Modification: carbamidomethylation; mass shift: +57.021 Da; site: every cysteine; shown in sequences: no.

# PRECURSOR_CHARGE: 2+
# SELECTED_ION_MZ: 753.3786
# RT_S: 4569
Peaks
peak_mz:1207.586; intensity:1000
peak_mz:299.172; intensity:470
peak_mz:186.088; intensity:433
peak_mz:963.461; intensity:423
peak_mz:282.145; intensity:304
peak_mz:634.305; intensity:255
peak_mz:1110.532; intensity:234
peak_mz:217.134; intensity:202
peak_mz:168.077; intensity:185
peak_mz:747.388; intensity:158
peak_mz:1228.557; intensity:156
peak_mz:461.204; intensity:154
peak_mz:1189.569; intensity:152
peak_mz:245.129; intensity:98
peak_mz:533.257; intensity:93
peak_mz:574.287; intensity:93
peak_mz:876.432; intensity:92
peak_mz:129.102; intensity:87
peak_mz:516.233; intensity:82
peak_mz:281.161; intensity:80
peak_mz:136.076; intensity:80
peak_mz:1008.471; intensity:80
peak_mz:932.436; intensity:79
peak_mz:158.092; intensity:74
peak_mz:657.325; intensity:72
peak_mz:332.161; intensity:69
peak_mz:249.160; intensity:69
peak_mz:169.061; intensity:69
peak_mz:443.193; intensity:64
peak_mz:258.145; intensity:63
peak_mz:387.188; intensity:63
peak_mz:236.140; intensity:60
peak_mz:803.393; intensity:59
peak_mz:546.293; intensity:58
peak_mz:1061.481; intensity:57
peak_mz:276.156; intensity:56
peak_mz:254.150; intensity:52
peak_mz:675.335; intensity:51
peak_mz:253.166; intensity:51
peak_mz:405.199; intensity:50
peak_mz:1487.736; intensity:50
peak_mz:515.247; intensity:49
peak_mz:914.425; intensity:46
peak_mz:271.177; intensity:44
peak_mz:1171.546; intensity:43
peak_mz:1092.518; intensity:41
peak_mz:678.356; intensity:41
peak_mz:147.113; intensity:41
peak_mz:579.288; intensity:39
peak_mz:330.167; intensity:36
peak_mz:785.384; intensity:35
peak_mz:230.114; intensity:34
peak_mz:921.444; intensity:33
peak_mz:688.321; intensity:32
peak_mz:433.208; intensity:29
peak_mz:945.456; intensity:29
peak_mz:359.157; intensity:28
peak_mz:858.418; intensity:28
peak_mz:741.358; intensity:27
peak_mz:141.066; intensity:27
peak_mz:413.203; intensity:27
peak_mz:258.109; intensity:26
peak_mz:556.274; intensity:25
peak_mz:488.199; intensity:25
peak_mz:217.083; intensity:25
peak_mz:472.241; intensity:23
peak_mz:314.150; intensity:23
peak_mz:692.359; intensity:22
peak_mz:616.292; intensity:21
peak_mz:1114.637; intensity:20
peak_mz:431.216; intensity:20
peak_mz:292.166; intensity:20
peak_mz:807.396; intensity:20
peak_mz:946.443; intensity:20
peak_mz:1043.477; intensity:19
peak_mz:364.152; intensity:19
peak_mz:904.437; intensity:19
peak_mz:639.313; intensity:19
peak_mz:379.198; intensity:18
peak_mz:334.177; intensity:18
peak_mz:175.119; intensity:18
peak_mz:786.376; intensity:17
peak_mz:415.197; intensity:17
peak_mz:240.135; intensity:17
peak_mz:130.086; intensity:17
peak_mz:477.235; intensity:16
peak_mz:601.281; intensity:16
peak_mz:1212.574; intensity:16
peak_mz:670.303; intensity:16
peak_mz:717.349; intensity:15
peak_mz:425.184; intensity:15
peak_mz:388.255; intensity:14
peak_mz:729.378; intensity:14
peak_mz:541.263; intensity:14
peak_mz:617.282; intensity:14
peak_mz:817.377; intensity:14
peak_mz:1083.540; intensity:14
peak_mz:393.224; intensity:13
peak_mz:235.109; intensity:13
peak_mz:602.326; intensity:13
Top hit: QGIPFSELTQEEK
Assignment confidence: 99%
Elemental formula: C66H104N16O24; Monoisotopic mass: 1504.7409 Da; Bond coverage: 11 of 12; Protein: Thioredoxin domain-containing protein (g.19013, A0A1B6F5V9); Position in protein: 128-140; Order not fixed by the main ion series: Q1-G2
Peaks accounted for:
- 129.102: y1-H2O
- 130.086: y1-NH3
- 147.113: y1
- 158.092: a2
- 168.077: b2-H2O
- 169.061: b2-NH3
- 186.088: b2
- 217.083: SE internal
- 217.134: PF-CO internal
- 230.114: TQ internal
- 235.109: FS internal
- 245.129: PF internal
- 258.109: QE internal
- 258.145: y2-H2O
- 271.177: a3
- 276.156: y2
- 281.161: b3-H2O
- 282.145: b3-NH3
- 299.172: b3
- 314.150: PFS-H2O internal
- 330.167: SEL internal
- 332.161: PFS internal
- 359.157: TQE internal
- 364.152: FSE internal
- 379.198: b4-NH3
- 387.188: y3-H2O
- 405.199: y3
- 431.216: SELT internal
- 461.204: PFSE internal
- 472.241: ELTQ internal
- 477.235: FSEL internal
- 488.199: TQEE internal
- 515.247: y4-H2O
- 516.233: y4-NH3
- 533.257: y4
- 574.287: PFSEL internal
- 616.292: y5-H2O
- 617.282: y5-NH3
- 634.305: y5
- 675.335: PFSELT internal
- 729.378: y6-H2O
- 741.358: b7-H2O
- 747.388: y6
- 858.418: y7-H2O
- 876.432: y7
- 945.456: y8-H2O
- 946.443: y8-NH3
- 963.461: y8
- 1083.540: b10-H2O
- 1092.518: y9-H2O
- 1110.532: y9
- 1189.569: y10-H2O
- 1207.586: y10
Likely co-fragmented peptide: YLGYSNEVGEAFR/2 at m/z 752.86, with y1 175.119, b3 334.177, y3 393.224, y5 579.288, y6 678.356, y7 807.396, y8 921.444, y9 1008.471, y10 1171.546, y11 1228.557

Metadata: Conditions of this sample: organism: Cuerna striata; material: spermatostyles (pooled from several males); extract: SDS-PAGE gel slice, in-gel tryptic digest; fraction: gel slice 2. Peptides were produced with trypsin as the protease. Instrument of acquisition: Orbitrap Fusion Lumos.